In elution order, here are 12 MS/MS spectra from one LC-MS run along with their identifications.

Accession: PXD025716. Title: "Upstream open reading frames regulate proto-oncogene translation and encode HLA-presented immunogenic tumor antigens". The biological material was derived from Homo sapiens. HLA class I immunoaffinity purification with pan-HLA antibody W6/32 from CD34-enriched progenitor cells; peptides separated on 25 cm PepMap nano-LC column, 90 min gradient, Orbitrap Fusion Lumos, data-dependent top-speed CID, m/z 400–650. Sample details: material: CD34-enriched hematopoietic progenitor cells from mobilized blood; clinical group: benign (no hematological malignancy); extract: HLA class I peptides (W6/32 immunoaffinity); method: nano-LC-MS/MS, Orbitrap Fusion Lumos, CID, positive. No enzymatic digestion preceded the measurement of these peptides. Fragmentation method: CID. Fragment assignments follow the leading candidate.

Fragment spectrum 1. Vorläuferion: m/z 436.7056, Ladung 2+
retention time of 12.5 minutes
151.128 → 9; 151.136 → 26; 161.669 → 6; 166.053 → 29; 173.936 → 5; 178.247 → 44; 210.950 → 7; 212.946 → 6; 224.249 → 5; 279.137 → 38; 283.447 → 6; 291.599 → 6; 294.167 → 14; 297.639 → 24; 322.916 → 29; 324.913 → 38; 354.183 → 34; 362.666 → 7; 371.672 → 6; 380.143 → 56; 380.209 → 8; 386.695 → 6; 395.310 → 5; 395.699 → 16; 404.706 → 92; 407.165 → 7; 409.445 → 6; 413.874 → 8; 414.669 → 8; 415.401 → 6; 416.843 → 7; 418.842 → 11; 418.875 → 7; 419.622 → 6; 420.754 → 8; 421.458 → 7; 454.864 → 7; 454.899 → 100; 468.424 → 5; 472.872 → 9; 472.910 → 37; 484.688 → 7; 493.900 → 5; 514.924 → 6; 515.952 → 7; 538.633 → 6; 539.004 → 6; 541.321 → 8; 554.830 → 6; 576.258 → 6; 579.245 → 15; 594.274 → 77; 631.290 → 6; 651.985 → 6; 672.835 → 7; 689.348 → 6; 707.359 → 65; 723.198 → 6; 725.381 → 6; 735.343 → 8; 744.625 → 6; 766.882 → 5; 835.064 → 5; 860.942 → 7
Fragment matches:
166.05 → y1
279.14 → y2
294.17 → b2
297.64 → b6++
354.18 → b7++
404.71 → precursor-CH4SO++
576.26 → b6-H2O
579.25 → y6
594.27 → b6
689.35 → b7-H2O
707.36 → b7
735.34 → y7
Hits: {"HRAGGDLM[Oxidation]": "99%"}
Elemental formula: C34H57N13O12S
Monoisotopic mass: 871.3970 Da
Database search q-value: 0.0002
Protein: Diacylglycerol kinase zeta (DGKZ, Q13574)
Location: 810-817
Organism: Homo sapiens
Order not shown by the fragments: A3-D6

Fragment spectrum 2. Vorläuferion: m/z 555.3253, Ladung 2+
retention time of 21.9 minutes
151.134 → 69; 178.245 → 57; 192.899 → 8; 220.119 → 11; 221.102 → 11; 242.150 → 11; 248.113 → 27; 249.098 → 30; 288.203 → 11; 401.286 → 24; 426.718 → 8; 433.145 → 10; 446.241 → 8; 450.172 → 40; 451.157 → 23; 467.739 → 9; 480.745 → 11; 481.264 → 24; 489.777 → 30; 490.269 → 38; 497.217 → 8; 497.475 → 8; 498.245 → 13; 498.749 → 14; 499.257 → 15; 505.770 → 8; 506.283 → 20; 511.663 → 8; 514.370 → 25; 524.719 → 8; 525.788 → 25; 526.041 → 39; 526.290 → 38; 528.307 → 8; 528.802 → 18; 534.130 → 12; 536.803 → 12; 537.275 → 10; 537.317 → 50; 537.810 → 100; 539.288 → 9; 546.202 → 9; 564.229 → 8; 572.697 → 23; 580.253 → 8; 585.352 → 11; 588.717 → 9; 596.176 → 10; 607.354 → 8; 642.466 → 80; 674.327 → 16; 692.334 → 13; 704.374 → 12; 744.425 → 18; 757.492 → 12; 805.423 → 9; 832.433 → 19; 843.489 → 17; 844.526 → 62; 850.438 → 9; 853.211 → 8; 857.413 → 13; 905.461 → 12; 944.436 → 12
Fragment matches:
248.11 → b2-H2O
249.10 → b2-NH3
288.20 → y2
401.29 → y3
450.17 → b4-H2O
451.16 → b4-NH3
481.26 → b8-NH3++
489.78 → b8++
514.37 → y4
642.47 → y5
692.33 → b6-NH3
757.49 → y6
805.42 → b7-NH3
844.53 → y7
Hits: {"QHSDKIIRL": "99%"}
Elemental formula: C48H84N16O14
Monoisotopic mass: 1108.6353 Da
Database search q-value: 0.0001
Protein: Dual specificity protein kinase TTK (TTK, P33981)
Location: 580-588
Organism: Homo sapiens
Order not shown by the fragments: Q1-H2

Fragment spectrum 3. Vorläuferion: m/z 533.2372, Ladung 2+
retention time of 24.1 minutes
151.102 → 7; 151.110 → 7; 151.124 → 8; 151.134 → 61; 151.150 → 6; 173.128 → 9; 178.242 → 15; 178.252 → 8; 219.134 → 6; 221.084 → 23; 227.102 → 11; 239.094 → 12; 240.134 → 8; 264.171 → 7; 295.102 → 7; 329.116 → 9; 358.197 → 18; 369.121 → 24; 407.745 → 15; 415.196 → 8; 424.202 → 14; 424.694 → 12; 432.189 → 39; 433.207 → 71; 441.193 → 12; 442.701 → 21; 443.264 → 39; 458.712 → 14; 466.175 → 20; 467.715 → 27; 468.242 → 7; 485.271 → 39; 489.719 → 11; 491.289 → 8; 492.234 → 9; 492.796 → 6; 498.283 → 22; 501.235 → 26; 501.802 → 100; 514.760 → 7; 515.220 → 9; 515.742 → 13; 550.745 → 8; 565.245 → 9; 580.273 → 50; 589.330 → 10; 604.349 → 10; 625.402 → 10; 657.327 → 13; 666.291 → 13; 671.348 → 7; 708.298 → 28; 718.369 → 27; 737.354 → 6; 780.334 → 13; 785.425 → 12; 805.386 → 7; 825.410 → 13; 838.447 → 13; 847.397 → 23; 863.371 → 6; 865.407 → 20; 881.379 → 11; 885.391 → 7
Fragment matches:
329.12 → y2
432.19 → y7-H2O++
441.19 → y7++
442.70 → b8++
466.18 → y3
489.72 → y8++
501.24 → b5
565.25 → y4
666.29 → y5
737.35 → b7
780.33 → y6
863.37 → y7-H2O
881.38 → y7
Hits: {"SPTNTVHM[Oxidation]Y": "99%"}
Elemental formula: C45H68N12O16S
Monoisotopic mass: 1064.4597 Da
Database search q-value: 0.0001
Protein: Ubiquitin carboxyl-terminal hydrolase 8 (USP8, P40818)
Location: 671-679
Organism: Homo sapiens
Order not shown by the fragments: none
Probably co-isolated: SLM[Oxidation]EKNQSL, charge 2, m/z 533.27; its peaks: y2 219.13, y5 589.33, y6 718.37, b7 847.40, y7 865.41

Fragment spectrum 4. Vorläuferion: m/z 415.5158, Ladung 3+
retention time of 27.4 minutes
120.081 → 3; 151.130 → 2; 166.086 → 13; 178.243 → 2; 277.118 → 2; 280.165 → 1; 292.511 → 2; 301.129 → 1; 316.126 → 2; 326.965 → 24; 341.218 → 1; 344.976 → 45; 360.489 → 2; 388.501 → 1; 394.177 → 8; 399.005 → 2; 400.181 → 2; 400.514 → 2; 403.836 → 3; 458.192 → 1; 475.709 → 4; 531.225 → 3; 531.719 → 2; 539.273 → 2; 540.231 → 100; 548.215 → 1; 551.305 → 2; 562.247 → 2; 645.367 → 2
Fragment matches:
120.08 → F immonium
166.09 → y1
277.12 → y2-H2O
301.13 → b2
316.13 → b5++
394.18 → b6++
458.19 → y3
475.71 → b7++
531.23 → b8-H2O++
531.72 → b8-NH3++
540.23 → b8++
Hits: {"YHSQDRYEF": "99%"}
Elemental formula: C56H73N15O18
Monoisotopic mass: 1243.5258 Da
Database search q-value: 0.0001
Order not shown by the fragments: Y1-H2, S3-D5

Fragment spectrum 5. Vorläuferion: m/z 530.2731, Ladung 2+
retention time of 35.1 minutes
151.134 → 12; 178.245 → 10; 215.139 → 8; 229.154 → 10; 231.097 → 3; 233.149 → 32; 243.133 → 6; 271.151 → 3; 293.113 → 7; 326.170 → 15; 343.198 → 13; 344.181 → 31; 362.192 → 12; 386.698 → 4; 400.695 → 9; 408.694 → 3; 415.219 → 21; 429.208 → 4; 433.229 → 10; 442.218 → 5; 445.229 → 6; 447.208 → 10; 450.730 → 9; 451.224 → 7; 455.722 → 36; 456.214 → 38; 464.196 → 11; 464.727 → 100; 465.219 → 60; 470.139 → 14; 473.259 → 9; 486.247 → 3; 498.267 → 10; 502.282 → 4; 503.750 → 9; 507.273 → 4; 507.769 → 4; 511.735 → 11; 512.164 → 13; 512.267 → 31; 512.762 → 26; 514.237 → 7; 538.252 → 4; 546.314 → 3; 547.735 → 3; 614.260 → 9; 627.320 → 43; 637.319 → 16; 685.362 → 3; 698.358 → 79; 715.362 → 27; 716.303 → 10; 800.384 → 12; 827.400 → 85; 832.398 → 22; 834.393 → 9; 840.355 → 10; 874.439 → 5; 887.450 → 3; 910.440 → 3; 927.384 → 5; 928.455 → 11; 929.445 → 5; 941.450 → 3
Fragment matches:
215.14 → y2-H2O
231.10 → int ET
233.15 → y2
243.13 → int EL
271.15 → b2
344.18 → y3-H2O
362.19 → y3
415.22 → y4-H2O
433.23 → y4
455.72 → b8-H2O++
456.21 → b8-NH3++
464.73 → b8++
514.24 → b4
546.31 → y5
627.32 → b5
698.36 → b6
827.40 → b7
910.44 → b8-H2O
928.46 → b8
Hits: {"NRNELAETL": "99%"}
Elemental formula: C43H74N14O17
Monoisotopic mass: 1058.5356 Da
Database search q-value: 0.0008
Protein: Remodeling and spacing factor 1 (RSF1, Q96T23)
Location: 194-202
Organism: Homo sapiens
Order not shown by the fragments: N1-R2, N3-E4

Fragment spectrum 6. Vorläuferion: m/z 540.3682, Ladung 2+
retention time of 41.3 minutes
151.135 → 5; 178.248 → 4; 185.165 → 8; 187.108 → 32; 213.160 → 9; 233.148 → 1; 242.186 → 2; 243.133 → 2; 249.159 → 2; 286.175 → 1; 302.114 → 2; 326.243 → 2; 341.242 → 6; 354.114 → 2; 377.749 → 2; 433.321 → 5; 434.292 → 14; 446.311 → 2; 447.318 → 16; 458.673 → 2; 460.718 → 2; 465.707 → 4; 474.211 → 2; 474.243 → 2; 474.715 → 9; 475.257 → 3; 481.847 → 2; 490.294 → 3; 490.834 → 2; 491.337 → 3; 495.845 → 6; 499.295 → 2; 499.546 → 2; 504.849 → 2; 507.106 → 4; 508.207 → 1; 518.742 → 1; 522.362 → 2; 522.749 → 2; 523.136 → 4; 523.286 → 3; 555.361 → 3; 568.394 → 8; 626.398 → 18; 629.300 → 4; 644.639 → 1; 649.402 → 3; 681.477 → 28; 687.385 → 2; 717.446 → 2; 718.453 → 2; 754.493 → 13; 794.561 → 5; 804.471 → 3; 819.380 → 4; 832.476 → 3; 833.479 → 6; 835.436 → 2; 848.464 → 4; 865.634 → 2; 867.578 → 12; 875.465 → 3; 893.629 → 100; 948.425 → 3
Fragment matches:
185.17 → a2
187.11 → y2
213.16 → b2
242.19 → int LK
286.18 → y3
326.24 → b3
341.24 → b6++
377.75 → y7++
434.29 → y8++
447.32 → b8++
490.83 → y9++
491.34 → y9++ 13C
495.85 → b9++
555.36 → y5
626.40 → y6
681.48 → b6
754.49 → y7
794.56 → b7
865.63 → a8
867.58 → y8
893.63 → b8
Hits: {"VLLKARLVPA": "99%"}
Elemental formula: C51H94N14O11
Monoisotopic mass: 1078.7226 Da
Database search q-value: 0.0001
Protein: Protein FAM171B (FAM171B, Q6P995)
Location: 19-28
Organism: Homo sapiens
Order not shown by the fragments: none

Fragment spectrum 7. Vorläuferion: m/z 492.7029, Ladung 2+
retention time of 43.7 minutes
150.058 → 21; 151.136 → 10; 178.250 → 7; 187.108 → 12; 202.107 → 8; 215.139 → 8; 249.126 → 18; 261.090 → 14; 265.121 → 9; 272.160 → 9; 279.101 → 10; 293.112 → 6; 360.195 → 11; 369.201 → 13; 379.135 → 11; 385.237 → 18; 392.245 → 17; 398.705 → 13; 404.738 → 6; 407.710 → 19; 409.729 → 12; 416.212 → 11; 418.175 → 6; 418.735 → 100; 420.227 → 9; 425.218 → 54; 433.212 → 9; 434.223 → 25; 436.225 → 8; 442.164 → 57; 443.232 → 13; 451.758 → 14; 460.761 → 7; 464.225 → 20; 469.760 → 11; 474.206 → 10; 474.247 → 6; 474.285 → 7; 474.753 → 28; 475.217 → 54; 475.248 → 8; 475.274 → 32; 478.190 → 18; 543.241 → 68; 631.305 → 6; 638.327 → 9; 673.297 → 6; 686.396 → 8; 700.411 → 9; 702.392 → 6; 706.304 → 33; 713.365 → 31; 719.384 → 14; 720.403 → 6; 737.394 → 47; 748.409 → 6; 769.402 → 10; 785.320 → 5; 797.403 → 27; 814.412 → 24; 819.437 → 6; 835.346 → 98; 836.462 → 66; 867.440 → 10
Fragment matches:
150.06 → y1
261.09 → y2-H2O
279.10 → y2
442.16 → y3
543.24 → b6
706.30 → b7
835.35 → b8
Hits: {"SPDSGVYEM": "90%"}
Elemental formula: C41H61N9O17S
Monoisotopic mass: 983.3906 Da
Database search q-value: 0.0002
Protein: Protein mono-ADP-ribosyltransferase PARP14 (PARP14, Q460N5)
Location: 1214-1222
Organism: Homo sapiens
Order not shown by the fragments: S1-V6
Probably co-isolated: GLTPHLTM[Oxidation]V, charge 2, m/z 492.76; its peaks: y2 265.12, b3 272.16, y6 713.37, b7 720.40, y7 814.41, b8 867.44

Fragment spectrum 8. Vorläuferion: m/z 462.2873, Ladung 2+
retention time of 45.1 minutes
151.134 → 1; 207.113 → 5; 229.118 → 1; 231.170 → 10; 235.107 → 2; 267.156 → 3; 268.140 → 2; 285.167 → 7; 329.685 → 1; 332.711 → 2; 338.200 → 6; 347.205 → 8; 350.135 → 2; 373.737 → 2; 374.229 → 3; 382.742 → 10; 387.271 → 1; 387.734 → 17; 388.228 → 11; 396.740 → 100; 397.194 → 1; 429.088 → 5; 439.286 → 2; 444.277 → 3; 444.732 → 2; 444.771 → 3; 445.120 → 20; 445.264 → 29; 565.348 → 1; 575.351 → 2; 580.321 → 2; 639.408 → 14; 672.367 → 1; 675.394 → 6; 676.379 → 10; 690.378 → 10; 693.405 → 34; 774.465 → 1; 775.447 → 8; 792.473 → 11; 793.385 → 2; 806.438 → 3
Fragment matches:
231.17 → y2
267.16 → b2-H2O
268.14 → b2-NH3
285.17 → b2
338.20 → b6-H2O++
347.21 → b6++
387.73 → b7-H2O++
388.23 → b7-NH3++
396.74 → b7++
580.32 → b5
639.41 → y6
675.39 → b6-H2O
676.38 → b6-NH3
693.41 → b6
774.47 → b7-H2O
775.45 → b7-NH3
792.47 → b7
Hits: {"QRPPTIVL": "98%"}
Elemental formula: C42H74N12O11
Monoisotopic mass: 922.5600 Da
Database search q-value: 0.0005
Protein: E3 ubiquitin-protein ligase RLIM (RLIM, Q9NVW2)
Location: 314-321
Organism: Homo sapiens
Order not shown by the fragments: Q1-R2, P3-T5
Probably co-isolated: SFDSTVRL, charge 2, m/z 462.74; its peaks: b2 235.11, b3 350.14, y3 387.27, y5 575.35, y6 690.38, b7 793.39

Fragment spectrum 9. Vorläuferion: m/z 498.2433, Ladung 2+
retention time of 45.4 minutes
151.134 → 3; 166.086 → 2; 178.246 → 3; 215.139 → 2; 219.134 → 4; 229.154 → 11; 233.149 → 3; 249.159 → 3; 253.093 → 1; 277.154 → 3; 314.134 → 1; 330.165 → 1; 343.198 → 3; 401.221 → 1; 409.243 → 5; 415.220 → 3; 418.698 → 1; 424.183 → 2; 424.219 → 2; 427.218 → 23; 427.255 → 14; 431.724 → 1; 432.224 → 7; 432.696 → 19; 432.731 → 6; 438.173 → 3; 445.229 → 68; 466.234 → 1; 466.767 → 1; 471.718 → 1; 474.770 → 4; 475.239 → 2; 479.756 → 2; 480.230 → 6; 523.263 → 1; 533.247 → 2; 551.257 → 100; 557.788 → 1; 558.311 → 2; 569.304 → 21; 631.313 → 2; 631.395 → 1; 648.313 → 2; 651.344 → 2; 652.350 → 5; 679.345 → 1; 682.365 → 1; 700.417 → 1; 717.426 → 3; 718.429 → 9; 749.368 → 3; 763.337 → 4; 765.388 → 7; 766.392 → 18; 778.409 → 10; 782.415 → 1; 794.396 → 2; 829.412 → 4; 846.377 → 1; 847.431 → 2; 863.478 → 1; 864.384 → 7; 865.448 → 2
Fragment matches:
215.14 → y2-H2O
233.15 → y2
253.09 → b2
314.13 → int PDT
330.17 → y3-H2O
424.18 → b8-NH3++
427.22 → y4-H2O
431.72 → y8-H2O++
432.70 → b8++
438.17 → b4
445.23 → y4
523.26 → a5
533.25 → b5-H2O
551.26 → b5
558.31 → y5
648.31 → b6
763.34 → b7
846.38 → b8-H2O
864.38 → b8
Hits: {"DHNALPDTL": "99%"}
Elemental formula: C42H66N12O16
Monoisotopic mass: 994.4720 Da
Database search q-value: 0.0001
Protein: Integrin beta-2 (ITGB2, P05107)
Location: 370-378
Organism: Homo sapiens
Order not shown by the fragments: D1-H2, N3-A4

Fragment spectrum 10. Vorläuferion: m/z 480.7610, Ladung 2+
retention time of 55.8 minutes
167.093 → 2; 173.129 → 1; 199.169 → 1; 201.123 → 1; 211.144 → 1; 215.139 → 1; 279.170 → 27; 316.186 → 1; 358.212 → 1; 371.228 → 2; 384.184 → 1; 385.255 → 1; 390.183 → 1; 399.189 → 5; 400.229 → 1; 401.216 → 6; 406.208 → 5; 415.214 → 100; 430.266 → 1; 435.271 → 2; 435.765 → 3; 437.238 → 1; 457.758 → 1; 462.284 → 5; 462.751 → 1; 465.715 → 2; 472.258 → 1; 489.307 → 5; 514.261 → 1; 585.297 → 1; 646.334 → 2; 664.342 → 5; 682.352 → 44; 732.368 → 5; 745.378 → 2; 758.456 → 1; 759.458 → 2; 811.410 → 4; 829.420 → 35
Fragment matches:
211.14 → int PL
279.17 → y2
358.21 → int PLF
406.21 → b7-H2O++
415.21 → b7++
489.31 → y4
664.34 → b6-H2O
682.35 → b6
811.41 → b7-H2O
829.42 → b7
Hits: {"ERADPLFL": "90%"}
Elemental formula: C44H69N11O13
Monoisotopic mass: 959.5076 Da
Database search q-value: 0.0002
Protein: E3 ubiquitin-protein ligase MARCHF5 (MARCHF5, Q9NX47)
Location: 135-142
Organism: Homo sapiens
Order not shown by the fragments: E1-D4, P5-L6

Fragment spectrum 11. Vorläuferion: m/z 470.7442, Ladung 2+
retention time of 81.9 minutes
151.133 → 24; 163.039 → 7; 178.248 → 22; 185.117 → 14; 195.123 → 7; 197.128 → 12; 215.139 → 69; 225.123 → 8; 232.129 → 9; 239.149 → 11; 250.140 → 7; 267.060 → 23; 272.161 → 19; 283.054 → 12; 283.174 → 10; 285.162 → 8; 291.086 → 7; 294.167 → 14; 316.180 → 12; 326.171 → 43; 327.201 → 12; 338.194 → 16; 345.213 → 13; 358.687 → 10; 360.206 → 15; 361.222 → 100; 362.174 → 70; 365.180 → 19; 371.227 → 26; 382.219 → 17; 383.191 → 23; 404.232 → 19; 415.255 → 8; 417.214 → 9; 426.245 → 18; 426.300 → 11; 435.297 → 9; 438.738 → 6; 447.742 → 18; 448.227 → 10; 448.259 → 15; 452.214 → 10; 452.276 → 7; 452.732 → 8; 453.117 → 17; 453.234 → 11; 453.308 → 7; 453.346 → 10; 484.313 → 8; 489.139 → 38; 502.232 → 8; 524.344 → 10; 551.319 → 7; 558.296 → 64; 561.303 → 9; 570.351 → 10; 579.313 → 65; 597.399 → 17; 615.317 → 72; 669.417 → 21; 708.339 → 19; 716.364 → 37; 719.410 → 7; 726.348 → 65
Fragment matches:
197.13 → a2
215.14 → y2
225.12 → b2
272.16 → int LTG
326.17 → b3
362.17 → y3
365.18 → b4-H2O
383.19 → b4
551.32 → a6
558.30 → y5
561.30 → b6-H2O
579.31 → b6
615.32 → y6
708.34 → b7-H2O
716.36 → y7
726.35 → b7
Hits: {"[Gln->pyro-Glu]-QLTGPVM[Oxidation]PV": "99%"}
Elemental formula: C42H69N9O13S
Monoisotopic mass: 939.4736 Da
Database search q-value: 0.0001
Protein: Large ribosomal subunit protein eL13 (RPL13, P26373)
Location: 149-157
Organism: Homo sapiens
Order not shown by the fragments: Q1-L2, P5-V6, P8-V9

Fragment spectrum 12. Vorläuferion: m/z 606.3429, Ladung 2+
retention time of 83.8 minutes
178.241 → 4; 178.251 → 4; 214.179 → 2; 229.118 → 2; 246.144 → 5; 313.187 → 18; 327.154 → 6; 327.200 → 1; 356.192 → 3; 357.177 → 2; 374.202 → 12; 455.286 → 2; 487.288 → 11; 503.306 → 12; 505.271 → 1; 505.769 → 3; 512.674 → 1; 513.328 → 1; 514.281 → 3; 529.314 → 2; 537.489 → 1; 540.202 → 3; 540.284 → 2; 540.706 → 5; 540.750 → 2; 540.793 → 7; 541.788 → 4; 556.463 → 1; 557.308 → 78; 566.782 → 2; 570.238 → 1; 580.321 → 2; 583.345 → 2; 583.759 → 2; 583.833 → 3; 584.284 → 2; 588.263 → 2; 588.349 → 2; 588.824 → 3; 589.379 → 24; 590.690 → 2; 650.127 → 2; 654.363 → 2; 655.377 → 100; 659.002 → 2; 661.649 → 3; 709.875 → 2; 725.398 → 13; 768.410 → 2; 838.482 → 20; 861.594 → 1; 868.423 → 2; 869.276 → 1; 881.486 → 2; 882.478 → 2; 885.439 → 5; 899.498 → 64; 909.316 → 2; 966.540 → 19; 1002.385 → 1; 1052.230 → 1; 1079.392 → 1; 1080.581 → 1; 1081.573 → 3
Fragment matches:
229.12 → y2-NH3
246.14 → y2
313.19 → b3
356.19 → y3-H2O
357.18 → y3-NH3
374.20 → y3
487.29 → y4
529.31 → a5
540.28 → b5-NH3
557.31 → b5
654.36 → b6
655.38 → y6
725.40 → b7
838.48 → b8
882.48 → y8-NH3
899.50 → y8
966.54 → b9
1080.58 → b10
Hits: {"ALQPFPALQNI": "99%"}
Elemental formula: C57H90N14O15
Monoisotopic mass: 1210.6710 Da
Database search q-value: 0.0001
Protein: TBC1 domain family member 2A (TBC1D2, Q9BYX2)
Location: 196-206
Organism: Homo sapiens
Order not shown by the fragments: A1-Q3, P4-F5